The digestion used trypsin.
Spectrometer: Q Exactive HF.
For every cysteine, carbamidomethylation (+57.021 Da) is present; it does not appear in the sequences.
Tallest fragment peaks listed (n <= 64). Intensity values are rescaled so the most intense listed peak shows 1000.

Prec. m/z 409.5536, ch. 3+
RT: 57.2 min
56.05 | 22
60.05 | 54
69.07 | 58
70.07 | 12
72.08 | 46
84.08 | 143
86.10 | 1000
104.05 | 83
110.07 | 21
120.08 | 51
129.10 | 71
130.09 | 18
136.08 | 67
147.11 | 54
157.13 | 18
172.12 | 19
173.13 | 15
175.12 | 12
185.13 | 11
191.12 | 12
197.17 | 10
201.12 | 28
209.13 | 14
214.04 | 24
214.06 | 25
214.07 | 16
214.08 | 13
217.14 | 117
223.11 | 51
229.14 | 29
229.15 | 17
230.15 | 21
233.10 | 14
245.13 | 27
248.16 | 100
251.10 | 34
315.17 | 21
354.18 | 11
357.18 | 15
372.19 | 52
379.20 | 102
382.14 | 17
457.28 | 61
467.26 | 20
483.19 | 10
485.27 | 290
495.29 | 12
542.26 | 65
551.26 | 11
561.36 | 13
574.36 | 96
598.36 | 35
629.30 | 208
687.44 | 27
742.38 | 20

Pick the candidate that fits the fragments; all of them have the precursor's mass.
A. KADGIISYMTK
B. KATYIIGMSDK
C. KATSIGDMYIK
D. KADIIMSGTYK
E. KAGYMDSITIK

Option A. Matching the b and y ions to the spectrum gives 10 for A, 1 for B, 1 for C, 2 for D and 3 for E.

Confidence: very strong
Peak labels: 60.05 -> S immonium | 84.08 -> K-NH3 immonium | 86.10 -> L/I immonium | 104.05 -> M immonium | 129.10 -> y1-H2O | 130.09 -> y1-NH3 | 136.08 -> Y immonium | 147.11 -> y1 | 173.13 -> internal-IS-CO | 201.12 -> internal-IS | 223.11 -> internal-SY-CO | 230.15 -> y2-H2O | 233.10 -> internal-MT | 248.16 -> y2 | 251.10 -> internal-SY | 315.17 -> b3 | 354.18 -> b4-H2O | 357.18 -> internal-ADGI | 372.19 -> b4 | 379.20 -> y3 | 382.14 -> internal-SYM | 457.28 -> a5 | 467.26 -> b5-H2O | 483.19 -> internal-SYMT | 485.27 -> b5 | 542.26 -> y4 | 598.36 -> b6 | 629.30 -> y5 | 742.38 -> y6